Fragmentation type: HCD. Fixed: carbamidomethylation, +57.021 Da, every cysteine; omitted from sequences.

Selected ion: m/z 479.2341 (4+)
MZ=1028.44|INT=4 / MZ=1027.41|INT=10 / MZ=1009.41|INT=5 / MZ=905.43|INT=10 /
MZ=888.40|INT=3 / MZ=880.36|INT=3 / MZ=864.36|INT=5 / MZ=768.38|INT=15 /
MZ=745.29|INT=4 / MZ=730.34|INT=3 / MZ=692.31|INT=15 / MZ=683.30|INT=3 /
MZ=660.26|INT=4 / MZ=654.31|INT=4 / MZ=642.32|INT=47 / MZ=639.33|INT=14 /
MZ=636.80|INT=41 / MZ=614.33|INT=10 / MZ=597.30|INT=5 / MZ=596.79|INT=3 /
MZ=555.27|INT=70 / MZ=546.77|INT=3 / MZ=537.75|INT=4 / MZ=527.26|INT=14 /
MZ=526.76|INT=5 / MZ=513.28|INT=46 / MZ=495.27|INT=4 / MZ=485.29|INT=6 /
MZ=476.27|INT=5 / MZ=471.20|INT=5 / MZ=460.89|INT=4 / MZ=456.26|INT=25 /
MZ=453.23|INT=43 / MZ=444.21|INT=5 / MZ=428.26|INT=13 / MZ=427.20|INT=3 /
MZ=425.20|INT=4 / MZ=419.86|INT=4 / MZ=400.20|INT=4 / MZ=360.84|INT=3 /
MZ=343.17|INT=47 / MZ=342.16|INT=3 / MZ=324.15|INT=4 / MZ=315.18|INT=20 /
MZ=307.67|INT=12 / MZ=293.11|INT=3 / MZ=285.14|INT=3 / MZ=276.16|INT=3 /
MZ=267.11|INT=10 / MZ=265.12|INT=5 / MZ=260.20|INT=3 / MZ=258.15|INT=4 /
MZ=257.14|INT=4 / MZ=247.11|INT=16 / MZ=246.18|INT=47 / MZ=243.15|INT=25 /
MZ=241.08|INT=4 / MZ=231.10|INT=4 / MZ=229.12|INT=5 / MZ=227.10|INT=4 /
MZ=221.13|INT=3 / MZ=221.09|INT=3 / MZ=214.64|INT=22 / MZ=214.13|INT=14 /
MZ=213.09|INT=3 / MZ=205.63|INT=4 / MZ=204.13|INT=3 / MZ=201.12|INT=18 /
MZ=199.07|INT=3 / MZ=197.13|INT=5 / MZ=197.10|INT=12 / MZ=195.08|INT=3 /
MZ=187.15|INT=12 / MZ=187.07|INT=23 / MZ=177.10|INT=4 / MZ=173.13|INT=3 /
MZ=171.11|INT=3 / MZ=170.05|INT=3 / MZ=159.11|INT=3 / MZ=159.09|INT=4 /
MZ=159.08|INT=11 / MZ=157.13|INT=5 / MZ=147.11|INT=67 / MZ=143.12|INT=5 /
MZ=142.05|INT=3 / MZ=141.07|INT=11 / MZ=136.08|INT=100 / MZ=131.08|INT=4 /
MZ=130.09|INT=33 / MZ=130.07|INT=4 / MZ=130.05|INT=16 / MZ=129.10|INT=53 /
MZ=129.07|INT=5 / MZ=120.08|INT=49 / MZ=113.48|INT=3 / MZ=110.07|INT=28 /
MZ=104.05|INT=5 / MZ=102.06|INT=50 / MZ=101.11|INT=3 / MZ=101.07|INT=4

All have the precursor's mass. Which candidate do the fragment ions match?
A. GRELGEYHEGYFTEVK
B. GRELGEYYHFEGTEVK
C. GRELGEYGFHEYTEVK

Option C. b and y ions matched to peaks: 11 for A, 11 for B and 16 for C.

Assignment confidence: 0.99
Peak annotations:
immonium K 101.11
immonium E 102.06
immonium H 110.07
immonium F 120.08
y(1)-H2O 129.10
y(1)-NH3 130.09
immonium Y 136.08
internal-LG-CO 143.12
y(1) 147.11
internal-GE-CO 159.08
internal-LG 171.11
internal-GE 187.07
b(2)-NH3 197.10
internal-EV-CO 201.12
internal-TE-H2O 213.09
b(2) 214.13
internal-YG 221.09
internal-EV 229.12
internal-TE 231.10
y(2) 246.18
internal-YT-H2O 247.11
b(5)++ 257.14
internal-YT 265.12
internal-HE 267.11
internal-FH 285.14
internal-EY 293.11
a(3) 315.18
internal-GFH 342.16
b(3) 343.17
a(4) 428.26
y(7)-H2O++ 444.21
y(7)++ 453.23
b(4) 456.26
internal-GFHE 471.20
y(4) 476.27
a(5) 485.29
b(5)-H2O 495.27
b(5) 513.28
y(8)++ 526.76
y(9)++ 555.27
a(6) 614.33
y(10)++ 636.80
y(5) 639.33
b(6) 642.32
y(11)-H2O++ 692.31
y(6) 768.38
y(7) 905.43